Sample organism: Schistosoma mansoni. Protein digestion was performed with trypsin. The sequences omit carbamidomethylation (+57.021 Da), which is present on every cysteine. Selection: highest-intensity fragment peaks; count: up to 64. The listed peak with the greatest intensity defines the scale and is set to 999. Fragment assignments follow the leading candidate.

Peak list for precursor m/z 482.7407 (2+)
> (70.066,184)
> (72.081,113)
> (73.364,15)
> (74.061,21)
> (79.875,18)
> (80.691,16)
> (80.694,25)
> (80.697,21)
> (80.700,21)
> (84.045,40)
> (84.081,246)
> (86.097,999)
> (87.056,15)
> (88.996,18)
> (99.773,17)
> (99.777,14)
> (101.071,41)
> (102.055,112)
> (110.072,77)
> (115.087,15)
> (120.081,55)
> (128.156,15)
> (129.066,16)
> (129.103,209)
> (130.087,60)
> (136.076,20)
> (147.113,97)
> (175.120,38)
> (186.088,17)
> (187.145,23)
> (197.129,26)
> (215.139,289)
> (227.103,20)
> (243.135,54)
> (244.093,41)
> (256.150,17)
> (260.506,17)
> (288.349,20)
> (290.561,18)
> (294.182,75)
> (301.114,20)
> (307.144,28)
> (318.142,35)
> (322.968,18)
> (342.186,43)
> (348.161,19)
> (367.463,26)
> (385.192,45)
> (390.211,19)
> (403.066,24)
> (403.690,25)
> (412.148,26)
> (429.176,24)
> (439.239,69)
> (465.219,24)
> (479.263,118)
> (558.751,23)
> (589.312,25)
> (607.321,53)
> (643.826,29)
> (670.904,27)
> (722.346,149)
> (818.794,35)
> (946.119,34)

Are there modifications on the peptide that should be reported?
The answer is no.

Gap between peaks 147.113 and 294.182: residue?
Subtraction gives 147.069, which matches the residue mass of phenylalanine (F) (147.068).

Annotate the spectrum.
y1 +K (147.113) | y2 +F (294.182) | y4 +GQ (479.263) | y5 +Q (607.321) | y6 +D (722.346) | b2 +LE (243.135) | y1-H2O (129.103) | y1-NH3 (130.087) | a2 (215.139) | int QG (186.088) | int DQ (244.093) | int DQG (301.114) | int DQGQ (429.176) | imm E-H2O (84.045) | imm K-NH3 (84.081) | imm L/I (86.097) | imm Q (101.071) | imm E (102.055) | imm F (120.081)

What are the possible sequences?
#1 LEDQGQFK - 0.99